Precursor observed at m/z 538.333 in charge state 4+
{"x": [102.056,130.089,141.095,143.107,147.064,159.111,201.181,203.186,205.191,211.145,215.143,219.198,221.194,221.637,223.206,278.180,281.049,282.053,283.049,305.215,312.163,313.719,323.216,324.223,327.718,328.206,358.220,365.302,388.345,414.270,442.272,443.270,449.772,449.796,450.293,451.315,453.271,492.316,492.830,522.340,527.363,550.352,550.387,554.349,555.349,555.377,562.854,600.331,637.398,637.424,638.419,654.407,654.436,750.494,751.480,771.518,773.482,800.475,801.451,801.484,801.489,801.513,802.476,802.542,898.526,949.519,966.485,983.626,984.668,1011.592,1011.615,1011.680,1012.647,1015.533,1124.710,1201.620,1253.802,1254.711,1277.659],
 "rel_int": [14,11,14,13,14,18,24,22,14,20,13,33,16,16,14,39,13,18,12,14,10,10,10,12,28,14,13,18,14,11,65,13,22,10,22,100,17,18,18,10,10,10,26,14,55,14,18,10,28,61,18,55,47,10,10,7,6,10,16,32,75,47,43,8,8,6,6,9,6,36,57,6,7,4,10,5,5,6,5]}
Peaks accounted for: y1 451.315, y2 550.387, y3 637.424, y4 750.494, b1 442.272, b1++ 221.637, b2 555.349, b2++ 278.180, b3 654.436, b3++ 327.718, b4 801.489, b5 898.526, b5++ 449.772, b6 1011.615, b7 1124.710, b7++ 562.854, a1 414.270, a2 527.363, a6 983.626, int PLLE 453.271, imm E 102.056
Interpretation: [+304.2054]-HLVFPLLEFLSVK[+304.2054]
ID confidence: almost certain
Also possible: none
Modified residues: an iTRAQ 8-plex tag on the N-terminus and an iTRAQ 8-plex tag on K13
Elemental formula: C91[13C]14H168N22[15N]2O23
Theoretical neutral mass: 2149.3125 Da
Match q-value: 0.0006
Neutral mass: 2149.303 Da

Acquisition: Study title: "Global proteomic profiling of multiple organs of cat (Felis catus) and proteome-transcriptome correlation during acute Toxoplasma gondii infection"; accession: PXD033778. organism=Felis catus. Experimental condition: time: 7 days post-infection. enzyme=trypsin. Acquisition instrument: TripleTOF 5600.